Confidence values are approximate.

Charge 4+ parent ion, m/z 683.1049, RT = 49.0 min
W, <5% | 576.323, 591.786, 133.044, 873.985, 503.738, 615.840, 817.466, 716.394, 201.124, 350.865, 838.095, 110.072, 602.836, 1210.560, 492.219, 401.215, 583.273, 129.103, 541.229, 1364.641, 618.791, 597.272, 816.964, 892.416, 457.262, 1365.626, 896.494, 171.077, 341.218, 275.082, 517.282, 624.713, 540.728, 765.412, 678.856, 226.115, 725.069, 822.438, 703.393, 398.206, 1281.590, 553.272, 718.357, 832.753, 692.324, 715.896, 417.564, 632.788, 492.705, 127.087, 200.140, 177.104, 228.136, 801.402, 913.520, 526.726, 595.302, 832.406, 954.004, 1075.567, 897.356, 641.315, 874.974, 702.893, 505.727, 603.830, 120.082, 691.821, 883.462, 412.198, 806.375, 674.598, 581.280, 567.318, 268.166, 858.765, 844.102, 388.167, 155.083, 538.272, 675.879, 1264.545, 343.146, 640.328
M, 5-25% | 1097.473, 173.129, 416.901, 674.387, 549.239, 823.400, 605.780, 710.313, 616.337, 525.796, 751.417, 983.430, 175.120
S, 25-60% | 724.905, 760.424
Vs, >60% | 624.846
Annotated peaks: 175.120 y1, 401.215 y3, 913.520 y8, 457.262 y8^2, 525.796 y9^2, 350.865 y9^3, 576.323 y10^2, 624.846 y11^2, 416.901 y11^3, 674.387 y12^2, 724.905 y13^2, 760.424 y14^2, 816.964 y15^2, 873.985 y16^2, 954.004 y17^2, 201.124 b2, 710.313 b6, 823.400 b7, 412.198 b7^2, 983.430 b8, 492.219 b8^2, 1097.473 b9, 549.239 b9^2, 1210.560 b10, 605.780 b10^2, 1281.590 b11, 691.821 b12^2, 896.494 y8-NH3, 517.282 y9-NH3^2, 567.318 y10-H2O^2, 615.840 y11-H2O^2, 616.337 y11-NH3^2, 715.896 y13-H2O^2, 716.394 y13-NH3^2, 751.417 y14-H2O^2, 806.375 b7-NH3, 540.728 b9-NH3^2, 597.272 b10-NH3^2, 1264.545 b11-NH3, 632.788 b11-NH3^2, 1364.641 b12-H2O, 1365.626 b12-NH3, 173.129 a2, 678.856 parent-NH3^4, 200.140 int. NL-CO, 228.136 int. NL, 275.082 int. C(+57.02)N, 388.167 int. IC(+57.02)N, 110.072 imm. H, 133.044 imm. C(cam), 541.229 b9-NH3^2+i, 692.324 b12^2+i, 817.466 y15^2+i
Interpretation: SIQDHEIC(+57.02)NLATVPTHGVVTRPER
Match probability: 99%
Alternatives: -
PTMs: carbamidomethylation on C8 | Molecular formula: C115H189N37O38S | Error: +7.0 ppm | Intensity explained: 82% | Backbone bonds with an ion: 14 of 23 | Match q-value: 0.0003 | Observed mass: 2728.390 Da

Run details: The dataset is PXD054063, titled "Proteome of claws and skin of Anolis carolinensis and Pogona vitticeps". Organisms in this study: Anolis carolinensis and Pogona vitticeps. Tissue lysed in urea/thiourea/CHAPSO/DTT at 70 °C, homogenized, reduced, alkylated, SP3 bead cleanup, trypsin/LysC digestion, SPE; nano-LC Ultimate 3000 with Orbitrap Exploris 480 and FAIMS. Experimental condition: material: back skin. The proteins underwent trypsin digestion. How were the spectra acquired? On Orbitrap Exploris 480, using HCD.